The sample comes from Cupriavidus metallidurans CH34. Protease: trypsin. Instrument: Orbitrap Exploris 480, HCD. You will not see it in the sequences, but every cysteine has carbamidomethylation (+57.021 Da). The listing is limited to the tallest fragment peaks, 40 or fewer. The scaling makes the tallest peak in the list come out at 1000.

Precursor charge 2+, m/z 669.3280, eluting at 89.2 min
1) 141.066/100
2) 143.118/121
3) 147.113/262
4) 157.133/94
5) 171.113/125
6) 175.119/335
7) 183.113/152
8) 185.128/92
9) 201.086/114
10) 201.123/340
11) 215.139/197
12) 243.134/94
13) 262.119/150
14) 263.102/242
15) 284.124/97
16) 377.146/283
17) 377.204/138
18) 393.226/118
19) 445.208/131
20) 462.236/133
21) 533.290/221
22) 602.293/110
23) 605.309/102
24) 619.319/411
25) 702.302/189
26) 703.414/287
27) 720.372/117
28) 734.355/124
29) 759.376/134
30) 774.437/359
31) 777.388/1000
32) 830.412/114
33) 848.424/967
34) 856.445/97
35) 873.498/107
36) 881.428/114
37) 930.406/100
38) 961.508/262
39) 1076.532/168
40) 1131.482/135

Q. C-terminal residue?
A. Arginine, symbol R.

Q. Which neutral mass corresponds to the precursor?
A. Mass (neutral) 1336.641 Da, computed as (m/z − 1.00728) × 2.

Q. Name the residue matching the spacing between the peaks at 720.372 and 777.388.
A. The gap is 57.016, which matches glycine (G), residue mass 57.021.

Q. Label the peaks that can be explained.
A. 157.13 -> internal-LA-CO; 175.12 -> y1+; 185.13 -> internal-LA; 262.12 -> b3+; 263.10 -> internal-FD; 377.15 -> b4+; 393.23 -> y3+; 445.21 -> internal-PEFA; 602.29 -> y5-NH3+; 619.32 -> y5+; 720.37 -> y6+; 759.38 -> y7-H2O+; 777.39 -> y7+; 830.41 -> y8-H2O+; 848.42 -> y8+; 961.51 -> y9+; 1076.53 -> y10+

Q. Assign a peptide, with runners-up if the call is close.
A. GGFDLAGTPEFAR
P(correct): 99%
Not ruled out: none found
Likely also present: GKGEDASGPMAEVAGIGDTLK/3 at m/z 668.33, with 147.11 -> y1+; 533.29 -> y5+; 702.30 -> b8+; 774.44 -> y8+; 873.50 -> y9+